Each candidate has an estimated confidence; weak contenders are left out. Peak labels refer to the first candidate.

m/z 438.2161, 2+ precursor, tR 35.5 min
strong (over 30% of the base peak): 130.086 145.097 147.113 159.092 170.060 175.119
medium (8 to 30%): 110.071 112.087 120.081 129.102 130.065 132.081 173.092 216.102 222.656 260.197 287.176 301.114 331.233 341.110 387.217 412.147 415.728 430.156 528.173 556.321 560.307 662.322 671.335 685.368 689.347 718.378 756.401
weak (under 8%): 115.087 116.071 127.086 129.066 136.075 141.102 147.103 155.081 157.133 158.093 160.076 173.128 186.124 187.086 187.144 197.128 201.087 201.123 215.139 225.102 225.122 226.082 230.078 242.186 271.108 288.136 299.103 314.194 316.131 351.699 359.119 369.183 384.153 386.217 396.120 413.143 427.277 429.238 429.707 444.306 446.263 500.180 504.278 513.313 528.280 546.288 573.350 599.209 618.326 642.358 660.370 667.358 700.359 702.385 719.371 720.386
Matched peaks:
imm(W) 159.09
y1 147.11
y1-NH3 130.09
y1-H2O 129.10
y6 689.35
y6-H2O 671.34
internal NDA 301.11
internal END-H2O 341.11
internal ENDA 430.16
b4-NH3 528.17
y2 260.20
y5 560.31
y3 331.23
internal END 359.12
b5-NH3 599.21
y4-NH3 429.24
b3-NH3 413.14
b2 316.13
precursor-NH3++ 429.71
y4 446.26
y2-H2O 242.19
a2 288.14
Suggested sequence: WENDAIK
Confidence: very high, 99%
Formula: C39H58N10O13
Calculated monoisotopic mass: 874.4185 Da
Matched intensity: 35%
Bonds covered: 6 of 6
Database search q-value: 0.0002
Organism: Solanum lycopersicum
Order not fixed by the main ion series: none

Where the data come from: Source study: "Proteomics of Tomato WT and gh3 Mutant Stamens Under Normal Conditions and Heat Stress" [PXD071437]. Organism: Solanum lycopersicum. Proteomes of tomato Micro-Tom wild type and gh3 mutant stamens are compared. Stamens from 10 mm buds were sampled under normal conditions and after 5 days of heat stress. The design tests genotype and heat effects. Sample details: strain: Micro-Tom; material: stamens from 10 mm floral buds. The protease here was trypsin. Analysis was carried out on Q Exactive.